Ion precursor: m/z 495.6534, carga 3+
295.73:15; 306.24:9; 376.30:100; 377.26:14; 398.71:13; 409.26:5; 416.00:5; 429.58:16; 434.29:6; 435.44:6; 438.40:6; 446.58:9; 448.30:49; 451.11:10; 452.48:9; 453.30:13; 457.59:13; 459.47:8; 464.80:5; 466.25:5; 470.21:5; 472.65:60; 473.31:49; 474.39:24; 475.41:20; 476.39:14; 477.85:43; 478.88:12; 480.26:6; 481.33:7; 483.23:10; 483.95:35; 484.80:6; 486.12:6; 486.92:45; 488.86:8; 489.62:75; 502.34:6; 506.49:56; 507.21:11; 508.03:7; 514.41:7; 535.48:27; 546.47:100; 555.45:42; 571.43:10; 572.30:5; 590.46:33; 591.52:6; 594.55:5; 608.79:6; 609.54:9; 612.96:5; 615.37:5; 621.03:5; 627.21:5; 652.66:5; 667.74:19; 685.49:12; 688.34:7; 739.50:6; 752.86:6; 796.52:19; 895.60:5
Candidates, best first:
1. [TMT6plex]-EVLPAGVTIK[TMT6plex] 0.99
Mods: a TMT 6/10/11-plex tag on the N-terminus and a TMT 6/10/11-plex tag on K10
Monoisotopic mass: 1483.9380 Da
Error: +0.3 ppm
Bond coverage: 7 of 9
Neutral mass: 1483.938 Da
Residues whose order the peaks leave open: E1-V2, T8-I9
Annotation: 376.30 is y(1)+, 590.46 is y(3)+, 295.73 is y(3)++, 409.26 is y(6)++, 514.41 is y(8)++, 571.43 is b(3)+, 739.50 is b(5)+, 796.52 is b(6)+, 398.71 is b(6)++, 895.60 is b(7)+, 448.30 is b(7)++, 555.45 is b(9)++, 546.47 is b(9)-H2O++, 377.26 is y(1)+ 13C, 591.52 is y(3)+ 13C

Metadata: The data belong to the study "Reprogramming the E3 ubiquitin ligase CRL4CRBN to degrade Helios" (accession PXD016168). The sample comes from Homo sapiens. The sample: run type: fraction series; strain: Jurkat; material: cells; health: T-cell acute lymphoblastic leukemia cell line; time: 4 hours; tmt channels: vehicle (DMSO) x3, ALV1 1 µM, ALV2 1 µM; fraction: 9. Cleavage enzyme: trypsin. Fragmentation: CID; instrument: Orbitrap Fusion Lumos. Fragment tolerance: 0.5 m/z.